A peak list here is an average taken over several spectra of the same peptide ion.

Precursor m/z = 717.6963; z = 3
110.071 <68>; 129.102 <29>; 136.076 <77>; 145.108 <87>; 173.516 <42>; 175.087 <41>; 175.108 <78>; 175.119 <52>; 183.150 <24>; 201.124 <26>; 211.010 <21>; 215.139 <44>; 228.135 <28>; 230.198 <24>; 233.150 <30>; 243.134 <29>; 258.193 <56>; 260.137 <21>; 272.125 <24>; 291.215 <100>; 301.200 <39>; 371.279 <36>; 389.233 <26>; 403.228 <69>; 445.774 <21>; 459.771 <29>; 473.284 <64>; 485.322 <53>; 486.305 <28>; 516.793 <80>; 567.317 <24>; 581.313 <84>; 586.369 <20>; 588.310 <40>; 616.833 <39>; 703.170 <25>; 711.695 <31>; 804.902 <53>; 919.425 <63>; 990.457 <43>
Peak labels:
- tag ion, 145.108
- b7++, 581.313
- b6++, 516.793
- b4++, 403.228
- y4, 473.284
- y7, 919.425
- y1, 175.119
- y8, 990.457
- y5, 588.310
- b8++, 616.833
- precursor-H2O+++, 711.695
- b5++, 459.771
Best hit: (+144.10)-QK(+144.10)MELNEAW(+15.99)EDLQGR
Match probability: 99%
Elemental formula: C86[13C]6H147N25[15N]2O30S; Backbone bonds with an ion: 8 of 14; Order taken from the database: Q1-E4, W9-E10, L12-G14

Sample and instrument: The sample was sourced from Plasmodium falciparum. The method of fragmentation was HCD.